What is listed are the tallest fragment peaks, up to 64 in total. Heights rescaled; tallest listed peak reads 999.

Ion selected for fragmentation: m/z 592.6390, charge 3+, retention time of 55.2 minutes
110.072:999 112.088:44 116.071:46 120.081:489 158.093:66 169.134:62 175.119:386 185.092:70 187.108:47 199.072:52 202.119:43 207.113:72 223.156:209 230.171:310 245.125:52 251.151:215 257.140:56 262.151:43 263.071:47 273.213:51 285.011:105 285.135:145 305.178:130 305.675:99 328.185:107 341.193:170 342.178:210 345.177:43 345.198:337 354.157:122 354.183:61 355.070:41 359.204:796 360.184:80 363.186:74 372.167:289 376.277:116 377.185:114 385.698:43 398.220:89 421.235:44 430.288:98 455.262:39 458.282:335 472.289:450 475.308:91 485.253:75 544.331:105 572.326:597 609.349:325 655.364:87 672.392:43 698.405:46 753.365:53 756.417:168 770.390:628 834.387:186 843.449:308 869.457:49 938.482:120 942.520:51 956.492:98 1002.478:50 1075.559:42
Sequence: [TMT6plex]-DLNM[Oxidation]DVSFHLPSR (near certain)
Modifications: a TMT 6/10/11-plex tag on the N-terminus and oxidation on M4
Monoisotopic mass: 1774.8875 Da
Precursor error: +4.3 ppm
Matched intensity: 84%
Backbone bonds with an ion: 11 of 12
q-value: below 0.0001
Source protein: Complement C3 (C3, P01027)
Protein positions: 1291-1303
Taxon: Mus musculus
Observed mass: 1774.895 Da
Order not fixed by the main ion series: M4-D5
Interpreted peaks:
imm. H 110.072
imm. R-NH3 112.088
imm. F 120.081
y1-NH3 158.093
y1 175.119
int. PS 185.092
int. VS 187.108
int. HL-CO 223.156
whole tag 230.171
y2-NH3 245.125
int. HL 251.151
int. FH-CO 257.140
y2 262.151
int. M[Oxidation]D 263.071
int. FH 285.135
y5^2 305.178
y3-H2O 341.193
y3-NH3 342.178
b1 345.198
int. SFH-H2O 354.157
y3 359.204
int. SFH 372.167
int. FHL 398.220
a2 430.288
y4-NH3 455.262
b2 458.282
y4 472.289
int. SFHL 485.253
a3 544.331
b3 572.326
y5 609.349
b4-CH4SO 655.364
y6 756.417
b5-CH4SO 770.390
b5 834.387
y7 843.449
b6-CH4SO 869.457
y8 942.520
b7-CH4SO 956.492
b7-H2O 1002.478

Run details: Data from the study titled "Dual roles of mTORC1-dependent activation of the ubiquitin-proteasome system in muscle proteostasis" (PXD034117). Source species: Mus musculus. Gastrocnemius or tibialis anterior lysed in SDC, trypsin digested, TMT 10-plex labeled, high-pH fractionated into 12 fractions; nanoLC (EASY-nLC 1000, C18, 90 min gradient) on Q Exactive HF, HCD. The sample: material: skeletal muscle. Digest: trypsin. MS/MS acquired on Q Exactive HF.